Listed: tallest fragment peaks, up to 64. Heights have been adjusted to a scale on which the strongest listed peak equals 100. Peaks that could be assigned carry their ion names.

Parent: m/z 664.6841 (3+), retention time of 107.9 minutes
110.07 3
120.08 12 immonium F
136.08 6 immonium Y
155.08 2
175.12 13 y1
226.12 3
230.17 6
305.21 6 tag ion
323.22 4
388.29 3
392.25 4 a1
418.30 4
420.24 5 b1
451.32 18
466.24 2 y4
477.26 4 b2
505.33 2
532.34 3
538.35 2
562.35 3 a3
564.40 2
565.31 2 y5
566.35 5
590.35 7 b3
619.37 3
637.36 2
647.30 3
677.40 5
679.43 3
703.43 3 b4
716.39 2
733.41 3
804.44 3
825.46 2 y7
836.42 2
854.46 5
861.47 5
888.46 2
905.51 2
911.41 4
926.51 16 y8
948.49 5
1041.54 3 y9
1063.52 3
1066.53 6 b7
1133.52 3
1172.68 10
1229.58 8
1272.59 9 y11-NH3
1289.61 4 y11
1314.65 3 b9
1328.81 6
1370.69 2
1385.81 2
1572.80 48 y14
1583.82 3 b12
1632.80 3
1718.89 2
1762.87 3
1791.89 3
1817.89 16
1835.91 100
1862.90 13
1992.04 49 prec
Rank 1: [+304.2071]-DGLLPEDTFIVGYAR with a sodium ion in place of a proton (+21.982 Da) (unlocalised)
Estimated probability: 90%
Protein: Glucose-6-phosphate 1-dehydrogenase X (G6pdx, Q00612)

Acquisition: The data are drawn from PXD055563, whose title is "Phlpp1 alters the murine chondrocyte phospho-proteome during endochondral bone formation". The sample was taken from Mus musculus. Sample details: material: chondrocytes; extract: total protein (unenriched); fraction: 01. The protease used was trypsin. Mass spectrometer used: Orbitrap Fusion Lumos.